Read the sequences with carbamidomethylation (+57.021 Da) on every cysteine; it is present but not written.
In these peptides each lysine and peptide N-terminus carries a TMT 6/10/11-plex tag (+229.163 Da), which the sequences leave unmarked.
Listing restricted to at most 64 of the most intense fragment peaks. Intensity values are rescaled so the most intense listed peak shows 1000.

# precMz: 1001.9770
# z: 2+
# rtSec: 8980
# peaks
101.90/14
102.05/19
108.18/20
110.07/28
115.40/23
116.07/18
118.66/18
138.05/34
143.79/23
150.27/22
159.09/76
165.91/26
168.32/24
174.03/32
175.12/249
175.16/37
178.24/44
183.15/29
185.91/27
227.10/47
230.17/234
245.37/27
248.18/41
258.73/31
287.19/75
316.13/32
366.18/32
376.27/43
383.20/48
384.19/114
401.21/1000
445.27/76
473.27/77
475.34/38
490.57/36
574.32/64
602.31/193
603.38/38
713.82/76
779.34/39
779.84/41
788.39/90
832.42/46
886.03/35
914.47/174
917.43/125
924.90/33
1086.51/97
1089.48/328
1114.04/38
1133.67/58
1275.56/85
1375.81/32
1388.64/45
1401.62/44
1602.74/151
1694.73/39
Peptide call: GWEWEGDWIVDPER (confidence 0.99)
Mods: only the fixed ones | Calculated mass: 2001.9424 Da | Bonds covered: 10 of 13 | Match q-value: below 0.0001 | Protein: C2 domain-containing protein (MYOF, A0ABI7XJ63) | Position in protein: 904-917 | Organism: Felis catus | Precursor neutral mass: 2001.939 Da | Order not fixed by the main ion series: G6-D7, V10-D11, P12-E13
Identified fragments: y3 = 401.21, b7 = 1089.48, y1 = 175.12, tag ion = 230.17, b3 = 602.31, y7 = 914.47, b11 = 1602.74, b5 = 917.43, y3-NH3 = 384.19, y9 = 1086.51, b4 = 788.39, b8 = 1275.56, b2 = 473.27, immonium W = 159.09, a2 = 445.27, b1 = 287.19, a3 = 574.32, y3-H2O = 383.20, internal PE = 227.10, b9 = 1388.64, internal WE = 316.13, immonium E = 102.05

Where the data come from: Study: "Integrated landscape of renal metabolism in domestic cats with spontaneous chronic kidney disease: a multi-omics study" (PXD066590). The origin of the sample is Felis catus. Conditions of this sample: material: kidney cortex. enzyme=trypsin. The mass spectrometer used for acquisition was Orbitrap Fusion Lumos.